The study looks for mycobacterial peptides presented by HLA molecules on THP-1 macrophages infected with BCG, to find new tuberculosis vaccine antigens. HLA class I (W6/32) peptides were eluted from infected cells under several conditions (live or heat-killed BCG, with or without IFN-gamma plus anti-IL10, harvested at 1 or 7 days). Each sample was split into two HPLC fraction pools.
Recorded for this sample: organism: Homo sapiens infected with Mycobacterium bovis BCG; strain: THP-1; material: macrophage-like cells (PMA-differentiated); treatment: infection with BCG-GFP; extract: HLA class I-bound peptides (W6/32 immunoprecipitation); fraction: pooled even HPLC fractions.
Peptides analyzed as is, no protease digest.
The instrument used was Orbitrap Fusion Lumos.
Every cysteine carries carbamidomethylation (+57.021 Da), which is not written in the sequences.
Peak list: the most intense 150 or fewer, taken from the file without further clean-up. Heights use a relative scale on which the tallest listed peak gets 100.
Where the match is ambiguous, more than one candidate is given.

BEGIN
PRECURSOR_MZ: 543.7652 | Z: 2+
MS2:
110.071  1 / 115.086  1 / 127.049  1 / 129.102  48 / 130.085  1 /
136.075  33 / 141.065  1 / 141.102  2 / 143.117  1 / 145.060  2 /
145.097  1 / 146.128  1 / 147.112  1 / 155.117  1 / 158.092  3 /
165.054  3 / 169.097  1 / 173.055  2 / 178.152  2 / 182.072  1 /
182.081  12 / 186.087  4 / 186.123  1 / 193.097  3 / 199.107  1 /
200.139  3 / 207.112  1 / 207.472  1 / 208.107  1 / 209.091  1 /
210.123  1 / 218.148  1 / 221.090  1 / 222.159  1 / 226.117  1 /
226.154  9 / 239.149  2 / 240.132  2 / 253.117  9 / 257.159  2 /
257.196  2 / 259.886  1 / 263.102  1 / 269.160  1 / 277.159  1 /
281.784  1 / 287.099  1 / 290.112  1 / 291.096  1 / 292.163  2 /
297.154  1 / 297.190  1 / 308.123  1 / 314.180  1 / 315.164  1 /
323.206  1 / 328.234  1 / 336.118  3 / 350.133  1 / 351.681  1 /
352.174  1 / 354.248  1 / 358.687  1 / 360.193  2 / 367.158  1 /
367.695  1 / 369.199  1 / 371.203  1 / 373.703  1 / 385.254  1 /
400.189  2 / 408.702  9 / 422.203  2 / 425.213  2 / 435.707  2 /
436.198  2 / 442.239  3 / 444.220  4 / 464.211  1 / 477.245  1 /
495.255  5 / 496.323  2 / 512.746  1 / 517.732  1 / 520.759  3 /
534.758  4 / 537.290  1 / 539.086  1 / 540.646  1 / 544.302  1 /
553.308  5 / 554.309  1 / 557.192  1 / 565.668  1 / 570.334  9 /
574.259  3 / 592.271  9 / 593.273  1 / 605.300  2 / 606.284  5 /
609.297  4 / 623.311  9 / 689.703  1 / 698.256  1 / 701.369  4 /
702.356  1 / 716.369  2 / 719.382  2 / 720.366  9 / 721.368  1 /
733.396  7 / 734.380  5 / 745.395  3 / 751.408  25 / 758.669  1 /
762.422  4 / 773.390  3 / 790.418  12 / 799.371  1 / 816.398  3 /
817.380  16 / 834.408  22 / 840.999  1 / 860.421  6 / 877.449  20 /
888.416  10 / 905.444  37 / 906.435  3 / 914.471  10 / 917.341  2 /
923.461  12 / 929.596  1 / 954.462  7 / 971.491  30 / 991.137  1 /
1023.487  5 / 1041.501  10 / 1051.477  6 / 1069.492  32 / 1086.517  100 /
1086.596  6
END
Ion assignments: 182.08 is y(1) +Y; 253.12 is y(2) +A; 367.16 is y(3) +N; 495.26 is y(4) +K; 623.31 is y(5) +Q; 751.41 is y(6) +K; 914.47 is y(7) +Y; 971.49 is y(8) +G; 173.06 is b(2) +DG; 336.12 is b(3) +Y; 464.21 is b(4) +K; 592.27 is b(5) +Q; 720.37 is b(6) +K; 834.41 is b(7) +N; 905.44 is b(8) +A; 350.13 is y(3)-17; 477.25 is y(4)-18; 606.28 is y(5)-17; 734.38 is y(6)-17; 367.70 is y(6)-17^2+; 954.46 is y(8)-17; 574.26 is b(5)-18; 702.36 is b(6)-18; 351.68 is b(6)-18^2+; 352.17 is b(6)-17^2+; 816.40 is b(7)-18; 817.38 is b(7)-17; 408.70 is b(7)-18^2+; 888.42 is b(8)-17; 444.22 is b(8)-18^2+; 145.06 is a(2); 308.12 is a(3); 877.45 is a(8); 534.76 is parent-18^2+; 1086.52 is parent; 158.09 is int(NA-28); 186.09 is int(NA); 193.10 is int(GY-28); 221.09 is int(GY); 257.16 is int(KQ); 292.16 is int(YK); 314.18 is int(KNA); 371.20 is int(QKN); 385.25 is int(KQK); 442.24 is int(QKNA); 136.08 is Imm-Y; 593.27 is b(5) iso1; 721.37 is b(6) iso1
Sequence: DGYKQKNAY
Chance of being right: 99%
Molecular formula: C48H71N13O16
Calculated monoisotopic mass: 1085.5142 Da
Precursor error: +1.5 ppm
Share of listed intensity explained: 61%
Bonds covered: 8 of 8
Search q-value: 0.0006